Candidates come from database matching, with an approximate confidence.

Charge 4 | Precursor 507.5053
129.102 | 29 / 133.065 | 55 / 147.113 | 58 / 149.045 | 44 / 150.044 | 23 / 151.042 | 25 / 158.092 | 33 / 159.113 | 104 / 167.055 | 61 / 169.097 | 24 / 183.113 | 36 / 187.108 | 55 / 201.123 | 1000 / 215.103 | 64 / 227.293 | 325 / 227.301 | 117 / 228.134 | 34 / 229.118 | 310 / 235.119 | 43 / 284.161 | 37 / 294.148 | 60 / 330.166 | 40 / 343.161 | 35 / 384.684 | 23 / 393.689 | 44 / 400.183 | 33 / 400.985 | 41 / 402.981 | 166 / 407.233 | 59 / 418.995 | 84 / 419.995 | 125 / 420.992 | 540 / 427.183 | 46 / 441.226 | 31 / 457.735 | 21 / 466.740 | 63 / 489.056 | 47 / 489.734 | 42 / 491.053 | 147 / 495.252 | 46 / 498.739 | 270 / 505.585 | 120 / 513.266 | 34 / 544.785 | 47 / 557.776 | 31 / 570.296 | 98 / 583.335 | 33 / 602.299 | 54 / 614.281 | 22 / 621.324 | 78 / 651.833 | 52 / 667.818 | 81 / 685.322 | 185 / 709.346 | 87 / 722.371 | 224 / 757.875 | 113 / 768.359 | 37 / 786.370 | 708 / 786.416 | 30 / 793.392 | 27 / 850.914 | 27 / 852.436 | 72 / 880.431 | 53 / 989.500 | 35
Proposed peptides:
#1 VDINAPDVDVHGPDWHLK, 90%
Modifications: none; Formula: C91H135N25O28; Precursor mass error: +0.6 ppm; Backbone bonds with an ion: 11 of 17; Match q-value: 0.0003; Protein's organism: Homo sapiens; Measured neutral mass: 2025.992 Da; Order taken from the database: V1-D2, I3-N4, G12-D14, W15-L17
Peaks accounted for: 147.113 y1, 583.335 y4, 852.436 y7, 989.500 y8, 495.252 y8 2+, 544.785 y9 2+, 602.299 y10 2+, 651.833 y11 2+, 709.346 y12 2+, 757.875 y13 2+, 505.585 y13 3+, 793.392 y14 2+, 215.103 b2, 513.266 b5, 129.102 y1-H2O, 187.108 a2

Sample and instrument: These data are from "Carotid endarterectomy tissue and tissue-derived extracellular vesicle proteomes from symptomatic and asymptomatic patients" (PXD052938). In terms of species, the sample is from Homo sapiens. Protein digestion was performed with trypsin. These are HCD spectra acquired on Orbitrap Exploris 480.